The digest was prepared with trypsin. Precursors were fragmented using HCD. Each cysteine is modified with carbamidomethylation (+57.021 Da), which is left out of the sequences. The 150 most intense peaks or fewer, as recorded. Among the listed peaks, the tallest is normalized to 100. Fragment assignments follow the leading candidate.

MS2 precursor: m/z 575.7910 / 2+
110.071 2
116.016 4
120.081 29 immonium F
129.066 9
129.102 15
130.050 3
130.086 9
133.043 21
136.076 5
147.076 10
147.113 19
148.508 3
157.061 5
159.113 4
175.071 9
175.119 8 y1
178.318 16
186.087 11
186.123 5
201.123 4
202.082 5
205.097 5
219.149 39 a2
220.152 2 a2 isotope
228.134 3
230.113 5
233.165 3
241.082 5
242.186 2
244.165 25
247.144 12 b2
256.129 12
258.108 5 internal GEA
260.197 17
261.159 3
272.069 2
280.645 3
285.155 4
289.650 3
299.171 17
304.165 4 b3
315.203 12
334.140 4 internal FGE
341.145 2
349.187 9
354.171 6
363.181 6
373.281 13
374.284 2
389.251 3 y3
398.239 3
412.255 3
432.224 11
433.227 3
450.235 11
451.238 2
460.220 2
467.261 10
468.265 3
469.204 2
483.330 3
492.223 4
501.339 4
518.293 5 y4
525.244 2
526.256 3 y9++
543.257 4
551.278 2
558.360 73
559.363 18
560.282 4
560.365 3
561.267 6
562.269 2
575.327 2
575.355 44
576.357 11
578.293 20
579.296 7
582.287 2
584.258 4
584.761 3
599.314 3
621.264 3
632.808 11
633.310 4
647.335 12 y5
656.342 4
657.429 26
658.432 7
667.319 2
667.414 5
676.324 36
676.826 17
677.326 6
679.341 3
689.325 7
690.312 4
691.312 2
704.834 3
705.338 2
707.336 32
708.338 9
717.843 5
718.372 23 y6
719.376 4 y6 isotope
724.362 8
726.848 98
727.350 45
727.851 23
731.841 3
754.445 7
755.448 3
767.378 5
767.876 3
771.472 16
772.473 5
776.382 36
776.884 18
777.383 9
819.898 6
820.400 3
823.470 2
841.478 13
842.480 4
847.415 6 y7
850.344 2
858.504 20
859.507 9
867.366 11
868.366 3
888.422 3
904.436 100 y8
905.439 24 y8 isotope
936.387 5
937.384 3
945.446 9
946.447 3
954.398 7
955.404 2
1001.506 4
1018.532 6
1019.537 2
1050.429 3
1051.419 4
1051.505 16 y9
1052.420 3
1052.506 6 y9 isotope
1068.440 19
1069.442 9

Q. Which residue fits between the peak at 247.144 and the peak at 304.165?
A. The step is 57.021; glycine (G) has residue mass 57.021 and matches it.

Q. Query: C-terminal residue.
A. R, arginine.

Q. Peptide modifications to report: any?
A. None.

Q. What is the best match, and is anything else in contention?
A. VFGEAEETIR (99%)
Likely also present: KGYTQECSNVGQLLK (3+), giving y1 147.113, b2 186.123, y2 260.197, b3 349.187, y3 373.281, b4 450.235, y4 501.339, y5 558.360, b5 578.293, y6 657.429, b6 707.336, y7 771.472, y8 858.504, b7 867.366, b8 954.398, y9 1018.532, b9 1068.440